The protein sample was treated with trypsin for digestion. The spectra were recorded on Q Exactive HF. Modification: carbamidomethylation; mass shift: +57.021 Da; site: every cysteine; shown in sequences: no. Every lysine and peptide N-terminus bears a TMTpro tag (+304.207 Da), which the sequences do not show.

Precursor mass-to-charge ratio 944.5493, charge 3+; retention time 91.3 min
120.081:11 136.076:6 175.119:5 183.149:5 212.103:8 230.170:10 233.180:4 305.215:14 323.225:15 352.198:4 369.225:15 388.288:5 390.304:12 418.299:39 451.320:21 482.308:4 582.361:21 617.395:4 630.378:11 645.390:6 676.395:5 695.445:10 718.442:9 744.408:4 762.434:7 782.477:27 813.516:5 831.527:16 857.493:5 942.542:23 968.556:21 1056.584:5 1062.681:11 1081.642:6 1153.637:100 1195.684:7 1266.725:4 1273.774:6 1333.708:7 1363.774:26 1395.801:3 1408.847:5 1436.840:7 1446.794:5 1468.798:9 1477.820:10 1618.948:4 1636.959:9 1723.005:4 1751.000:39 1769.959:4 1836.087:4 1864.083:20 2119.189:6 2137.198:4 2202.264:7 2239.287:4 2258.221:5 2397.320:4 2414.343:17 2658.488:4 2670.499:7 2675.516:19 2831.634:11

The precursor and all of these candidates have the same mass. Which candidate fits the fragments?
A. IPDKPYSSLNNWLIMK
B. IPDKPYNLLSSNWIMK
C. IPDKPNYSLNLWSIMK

C
How many b and y ions match? 10 for A, 12 for B and 21 for C.

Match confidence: 99%
Peaks accounted for:
imm. Y 136.076
internal-PN 212.103
whole tag 305.215
a1+ 390.304
b1+ 418.299
y1+ 451.320
y2+ 582.361
b3+ 630.378
internal-PDK 645.390
y3+ 695.445
b8++ 762.434
y4+ 782.477
y5+ 968.556
b4+ 1062.681
y6+ 1081.642
y7+ 1195.684
b6+ 1273.774
y9+ 1395.801
a7+ 1408.847
b7+ 1436.840
b9-H2O+ 1618.948
b9+ 1636.959
a10+ 1723.005
b10+ 1751.000
y12+ 1769.959
a11+ 1836.087
b11+ 1864.083
b13-H2O+ 2119.189
b13+ 2137.198
y13+ 2202.264
y15-NH3+ 2397.320
y15+ 2414.343
prec+ 2831.634